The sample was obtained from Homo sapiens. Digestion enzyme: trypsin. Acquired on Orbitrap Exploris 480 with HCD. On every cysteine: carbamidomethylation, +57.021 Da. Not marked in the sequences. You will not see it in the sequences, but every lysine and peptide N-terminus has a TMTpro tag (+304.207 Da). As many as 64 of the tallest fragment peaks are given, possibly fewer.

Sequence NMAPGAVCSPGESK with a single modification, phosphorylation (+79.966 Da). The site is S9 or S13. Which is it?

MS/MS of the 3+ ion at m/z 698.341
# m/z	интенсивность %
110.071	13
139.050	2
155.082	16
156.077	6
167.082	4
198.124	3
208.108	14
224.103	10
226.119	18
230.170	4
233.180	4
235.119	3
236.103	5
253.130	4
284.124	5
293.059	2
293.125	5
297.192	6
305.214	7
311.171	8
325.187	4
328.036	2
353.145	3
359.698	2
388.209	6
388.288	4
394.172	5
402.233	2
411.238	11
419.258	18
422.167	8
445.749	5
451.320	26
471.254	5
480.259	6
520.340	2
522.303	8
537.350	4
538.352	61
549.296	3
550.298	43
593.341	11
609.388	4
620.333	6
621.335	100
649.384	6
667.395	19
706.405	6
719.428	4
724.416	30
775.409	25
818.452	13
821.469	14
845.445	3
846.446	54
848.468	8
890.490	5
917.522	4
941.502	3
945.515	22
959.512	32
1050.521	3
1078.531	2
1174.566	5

S9 carries the modification: NMAPGAVCS[Phospho]PGESK. Compatible with y2 at 538.352, y3 at 667.395 and y4 at 724.416: S9. Not compatible: S13.

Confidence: 99%
Annotation: 621.34 = b3; 538.35 = y2; 846.45 = b6; 550.30 = b2; 724.42 = y4; 451.32 = y1; 775.41 = b5; 945.52 = b7; 667.40 = y3; 419.26 = b1; 226.12 = APG internal; 155.08 = PG internal; 821.47 = y5; 818.45 = a6; 593.34 = a3; 411.24 = y5++; 522.30 = a2; 305.21 = whole tag; 649.38 = y3-H2O; 706.41 = y4-H2O; 445.75 = y6-H3PO4++; 1174.57 = b9-H3PO4; 284.12 = PGE internal; 890.49 = y6-H3PO4; 325.19 = PGAV internal; 917.52 = a7; 1050.52 = y7-H3PO4; 402.23 = y5-H2O++; 520.34 = y2-H2O; 328.04 = CS[Phospho] internal